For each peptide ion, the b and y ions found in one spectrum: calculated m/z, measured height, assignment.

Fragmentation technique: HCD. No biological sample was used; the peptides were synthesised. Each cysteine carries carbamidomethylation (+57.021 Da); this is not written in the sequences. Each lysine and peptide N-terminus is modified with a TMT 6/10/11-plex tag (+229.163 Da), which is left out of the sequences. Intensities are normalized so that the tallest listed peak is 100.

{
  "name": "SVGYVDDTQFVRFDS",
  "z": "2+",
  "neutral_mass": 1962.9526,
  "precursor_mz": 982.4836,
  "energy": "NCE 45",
  "peakList": {"317.202": [100.0, "b1"],"368.145": [3.0, "y3"],"416.271": [30.0, "b2"],"473.292": [52.0, "b3"],"524.246": [6.0, "y4"],"623.315": [4.0, "y5"],"636.355": [58.0, "b4"],"735.424": [18.0, "b5"],"770.383": [3.0, "y6"],"850.451": [18.0, "b6"],"898.442": [2.0, "y7"],"965.478": [27.0, "b7"],"999.489": [15.0, "y8"],"1066.525": [4.0, "b8"],"1114.516": [6.0, "y9"],"1194.584": [3.0, "b9"],"1229.543": [2.0, "y10"]}
}

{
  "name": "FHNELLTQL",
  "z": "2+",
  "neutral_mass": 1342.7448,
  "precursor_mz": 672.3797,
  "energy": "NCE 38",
  "peakList": {"132.102": [1.0, "y1"],"260.160": [3.0, "y2"],"361.208": [2.0, "y3"],"377.239": [5.0, "b1"],"379.195": [100.0, "b4 2+"],"435.737": [37.0, "b5 2+"],"492.279": [3.0, "b6 2+"],"514.298": [10.0, "b2"],"542.803": [1.0, "b7 2+"],"628.340": [5.0, "b3"],"757.383": [17.0, "b4"],"870.467": [13.0, "b5"],"983.551": [5.0, "b6"]}
}

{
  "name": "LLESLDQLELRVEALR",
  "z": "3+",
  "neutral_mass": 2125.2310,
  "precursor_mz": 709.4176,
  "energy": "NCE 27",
  "peakList": {"175.119": [40.0, "y1"],"343.254": [20.0, "b1"],"359.240": [20.0, "y3"],"428.772": [40.0, "y7 2+"],"456.338": [13.3, "b2"],"585.381": [20.0, "b3"],"587.351": [6.7, "y5"],"613.864": [100.0, "y10 2+"],"672.413": [13.3, "b4"],"770.451": [6.7, "b11 2+"],"771.436": [13.3, "y13 2+"],"785.497": [13.3, "b5"],"835.957": [13.3, "y14 2+"],"884.506": [26.7, "b13 2+"],"892.499": [26.7, "y15 2+"],"900.524": [73.3, "b6"],"920.025": [20.0, "b14 2+"],"976.567": [33.3, "b15 2+"],"985.579": [60.0, "y8"],"1028.583": [13.3, "b7"],"1270.709": [13.3, "b9"]}
}

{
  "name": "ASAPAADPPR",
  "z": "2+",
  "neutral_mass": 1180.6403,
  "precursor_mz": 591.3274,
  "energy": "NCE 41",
  "peakList": {"175.119": [49.0, "y1"],"272.172": [7.0, "y2"],"301.207": [14.0, "b1"],"369.224": [100.0, "y3"],"388.239": [23.0, "b2"],"459.276": [26.0, "b3"],"556.329": [2.0, "b4"],"627.366": [7.0, "b5"],"698.403": [5.0, "b6"],"723.378": [1.0, "y7"],"813.430": [28.0, "b7"]}
}

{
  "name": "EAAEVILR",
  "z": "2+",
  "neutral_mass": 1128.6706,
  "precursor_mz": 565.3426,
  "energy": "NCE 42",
  "peakList": {"175.119": [72.0, "y1"],"288.203": [8.0, "y2"],"359.213": [21.0, "b1"],"401.287": [5.0, "y3"],"430.250": [15.0, "b2"],"500.355": [18.0, "y4"],"501.287": [22.0, "b3"],"629.398": [3.0, "y5"],"630.330": [100.0, "b4"],"700.435": [5.0, "y6"],"729.398": [66.0, "b5"],"771.472": [20.0, "y7"],"842.482": [15.0, "b6"]}
}